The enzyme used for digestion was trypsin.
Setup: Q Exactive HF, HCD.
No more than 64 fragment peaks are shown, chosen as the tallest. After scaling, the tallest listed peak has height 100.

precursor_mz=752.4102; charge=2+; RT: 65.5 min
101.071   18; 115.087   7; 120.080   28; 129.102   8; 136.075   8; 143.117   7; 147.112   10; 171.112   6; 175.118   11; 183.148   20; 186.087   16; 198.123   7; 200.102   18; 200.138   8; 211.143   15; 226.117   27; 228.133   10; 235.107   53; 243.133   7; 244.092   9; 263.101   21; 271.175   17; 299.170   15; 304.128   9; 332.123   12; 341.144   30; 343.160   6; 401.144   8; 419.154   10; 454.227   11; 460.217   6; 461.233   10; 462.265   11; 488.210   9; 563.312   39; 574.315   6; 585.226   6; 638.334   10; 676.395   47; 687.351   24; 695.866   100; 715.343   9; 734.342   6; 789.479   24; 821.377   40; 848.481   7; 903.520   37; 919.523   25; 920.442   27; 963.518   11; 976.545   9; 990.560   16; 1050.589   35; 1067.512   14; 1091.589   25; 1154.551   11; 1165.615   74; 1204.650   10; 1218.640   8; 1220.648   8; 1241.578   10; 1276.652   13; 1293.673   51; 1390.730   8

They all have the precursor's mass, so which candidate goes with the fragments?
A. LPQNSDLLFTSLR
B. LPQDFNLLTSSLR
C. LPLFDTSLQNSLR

Candidate B. Matches (b and y ions) = 6 for A, 14 for B and 5 for C.

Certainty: 99%
Annotated peaks: 101.071 -> immonium Q; 120.080 -> immonium F; 175.118 -> y1; 183.148 -> a2; 198.123 -> PQ-CO internal; 200.138 -> NL-CO internal; 211.143 -> b2; 226.117 -> PQ internal; 228.133 -> NL internal; 235.107 -> DF-CO internal; 244.092 -> QD internal; 263.101 -> DF internal; 271.175 -> y2-NH3; 341.144 -> PQD internal; 454.227 -> b4; 462.265 -> y4; 488.210 -> PQDF internal; 563.312 -> y5; 638.334 -> y11-H2O++; 676.395 -> y6; 687.351 -> y12-NH3++; 695.866 -> y12++; 715.343 -> b6; 789.479 -> y7; 903.520 -> y8; 1050.589 -> y9; 1165.615 -> y10; 1276.652 -> y11-NH3; 1293.673 -> y11; 1390.730 -> y12